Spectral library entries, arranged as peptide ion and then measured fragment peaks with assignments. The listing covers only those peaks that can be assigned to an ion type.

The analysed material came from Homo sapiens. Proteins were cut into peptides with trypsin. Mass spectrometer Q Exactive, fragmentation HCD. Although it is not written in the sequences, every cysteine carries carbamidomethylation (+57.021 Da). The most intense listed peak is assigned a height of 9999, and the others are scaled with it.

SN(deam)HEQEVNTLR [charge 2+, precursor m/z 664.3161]
x: 110.072, int: 5029, annotation: imm. H
x: 112.087, int: 938, annotation: imm. R-NH3
x: 175.119, int: 5444, annotation: y1
x: 312.130, int: 1291, annotation: a3
x: 322.114, int: 2158, annotation: b3-H2O
x: 323.098, int: 981, annotation: b3-NH3
x: 340.125, int: 4816, annotation: b3
x: 451.157, int: 1501, annotation: b4-H2O
x: 469.171, int: 1411, annotation: b4
x: 503.296, int: 1409, annotation: y4
x: 563.282, int: 7421, annotation: y9^2+
x: 602.363, int: 4030, annotation: y5
x: 611.792, int: 970, annotation: y10-H2O^2+
x: 620.791, int: 1416, annotation: y10^2+
x: 655.305, int: 4555, annotation: precursor-H2O^2+
x: 731.404, int: 3152, annotation: y6
x: 825.336, int: 1045, annotation: b7
x: 859.461, int: 6069, annotation: y7
x: 988.502, int: 9999, annotation: y8
P(correct): 98%